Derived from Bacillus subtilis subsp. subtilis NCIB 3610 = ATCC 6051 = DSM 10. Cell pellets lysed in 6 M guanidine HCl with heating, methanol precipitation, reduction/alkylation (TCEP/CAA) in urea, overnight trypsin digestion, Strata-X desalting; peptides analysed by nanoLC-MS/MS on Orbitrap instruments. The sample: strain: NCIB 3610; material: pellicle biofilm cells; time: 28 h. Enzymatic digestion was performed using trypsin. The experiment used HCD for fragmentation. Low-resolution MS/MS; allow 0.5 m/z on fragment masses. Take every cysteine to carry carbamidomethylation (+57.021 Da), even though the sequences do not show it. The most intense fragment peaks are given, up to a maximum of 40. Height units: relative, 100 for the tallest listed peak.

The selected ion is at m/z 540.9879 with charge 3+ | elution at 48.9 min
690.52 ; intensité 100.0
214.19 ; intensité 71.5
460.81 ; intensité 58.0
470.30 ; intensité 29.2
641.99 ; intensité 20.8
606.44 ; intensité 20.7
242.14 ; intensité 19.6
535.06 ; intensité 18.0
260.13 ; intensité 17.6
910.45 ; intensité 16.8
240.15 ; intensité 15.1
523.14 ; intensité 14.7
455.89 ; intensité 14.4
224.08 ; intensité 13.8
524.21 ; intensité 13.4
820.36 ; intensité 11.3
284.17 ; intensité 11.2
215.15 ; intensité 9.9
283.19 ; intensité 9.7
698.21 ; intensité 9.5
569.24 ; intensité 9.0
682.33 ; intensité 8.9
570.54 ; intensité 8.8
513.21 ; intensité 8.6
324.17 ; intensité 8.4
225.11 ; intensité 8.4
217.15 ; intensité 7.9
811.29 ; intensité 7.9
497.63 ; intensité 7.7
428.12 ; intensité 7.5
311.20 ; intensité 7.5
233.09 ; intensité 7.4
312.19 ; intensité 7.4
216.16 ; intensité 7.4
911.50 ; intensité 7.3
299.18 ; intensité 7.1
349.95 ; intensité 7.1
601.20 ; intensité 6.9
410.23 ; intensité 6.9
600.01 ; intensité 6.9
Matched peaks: 214.19 = a2, 224.08 = b2-H2O, 242.14 = b2, 260.13 = y2, 311.20 = a3, 460.81 = y13+++, 470.30 = y4, 535.06 = p-H2O+++, 569.24 = y5, 606.44 = y11++, 641.99 = y12++, 682.33 = y6, 690.52 = y13++
Peptide: QIPAAFSSHIVPILK (99%)
Modified residues: none
Molecular formula: C77H125N19O19
Cleavages seen: 7 of 14
Organism: Bacillus subtilis